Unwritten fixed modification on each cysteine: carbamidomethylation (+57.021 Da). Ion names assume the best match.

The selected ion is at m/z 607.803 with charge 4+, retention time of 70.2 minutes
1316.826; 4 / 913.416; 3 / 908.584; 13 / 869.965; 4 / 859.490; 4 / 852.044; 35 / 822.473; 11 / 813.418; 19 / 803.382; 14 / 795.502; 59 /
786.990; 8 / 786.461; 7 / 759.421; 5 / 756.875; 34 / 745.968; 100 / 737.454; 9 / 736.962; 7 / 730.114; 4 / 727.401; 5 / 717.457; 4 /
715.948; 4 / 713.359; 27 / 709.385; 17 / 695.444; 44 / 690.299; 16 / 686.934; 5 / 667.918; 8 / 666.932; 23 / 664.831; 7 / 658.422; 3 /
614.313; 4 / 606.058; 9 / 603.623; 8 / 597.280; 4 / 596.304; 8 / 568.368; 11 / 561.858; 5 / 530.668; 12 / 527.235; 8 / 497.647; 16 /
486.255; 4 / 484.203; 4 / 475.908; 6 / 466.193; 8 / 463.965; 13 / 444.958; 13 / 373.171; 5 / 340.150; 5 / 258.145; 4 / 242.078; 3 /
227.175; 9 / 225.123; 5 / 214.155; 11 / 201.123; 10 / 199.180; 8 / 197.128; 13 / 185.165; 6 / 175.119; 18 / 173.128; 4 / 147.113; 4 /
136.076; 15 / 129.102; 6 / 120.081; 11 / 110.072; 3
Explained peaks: y(1) (175.119); y(11) 2+ (664.831); y(12) 2+ (713.359); y(12) 3+ (475.908); y(13) 2+ (756.875); y(14) 2+ (813.418); y(15) 2+ (869.965); b(5) (527.235); b(6) (690.299); b(7) (803.382); imm H (110.072); imm F (120.081); imm Y (136.076)
First choice: HGQGFYLISPSEFERFSLSAR
Conf.: 90%
Alternative assignments: none
Calculated monoisotopic mass: 2427.1971 Da; Share of listed intensity explained: 23%; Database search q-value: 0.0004; Measured neutral mass: 2427.183 Da

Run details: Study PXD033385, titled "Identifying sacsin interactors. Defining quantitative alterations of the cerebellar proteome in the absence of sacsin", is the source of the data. Species in the dataset: Homo sapiens and Mus musculus. Conditions of this sample: strain: C57BL/6; material: cerebellum; genotype: Sacs knockout; extract: whole tissue lysate (8 M urea); method: Orbitrap Exploris 480. The protease used was trypsin. Fragmented using HCD.